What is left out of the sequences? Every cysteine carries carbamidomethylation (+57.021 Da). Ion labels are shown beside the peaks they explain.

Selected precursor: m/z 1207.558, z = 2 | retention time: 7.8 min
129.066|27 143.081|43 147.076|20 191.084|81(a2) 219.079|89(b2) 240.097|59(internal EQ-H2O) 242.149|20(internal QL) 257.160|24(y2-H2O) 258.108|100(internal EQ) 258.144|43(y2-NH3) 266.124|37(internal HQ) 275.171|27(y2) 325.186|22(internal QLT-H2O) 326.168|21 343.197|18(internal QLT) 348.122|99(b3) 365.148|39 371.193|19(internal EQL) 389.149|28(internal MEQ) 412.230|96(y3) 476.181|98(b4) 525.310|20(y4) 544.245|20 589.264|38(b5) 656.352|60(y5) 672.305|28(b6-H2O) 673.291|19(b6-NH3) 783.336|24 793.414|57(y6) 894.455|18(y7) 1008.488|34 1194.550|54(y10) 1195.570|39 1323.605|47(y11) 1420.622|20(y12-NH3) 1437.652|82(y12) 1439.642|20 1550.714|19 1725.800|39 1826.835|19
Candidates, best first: {"SMEQLTSSLNEGENTHMIHQK": "99%"}
Theoretical neutral mass: 2413.1002 Da
Share of listed intensity explained: 78%
Bonds covered: 13 of 20
Precursor neutral mass: 2413.101 Da
Residues whose order the peaks leave open: S1-M2, T6-L9, G12-N14, Q20-K21

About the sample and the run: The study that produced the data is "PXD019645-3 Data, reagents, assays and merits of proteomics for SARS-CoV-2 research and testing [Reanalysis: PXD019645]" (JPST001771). Conditions of this sample: material: cells. Protease for the digest: trypsin. For these measurements the instrument was Orbitrap Fusion Lumos.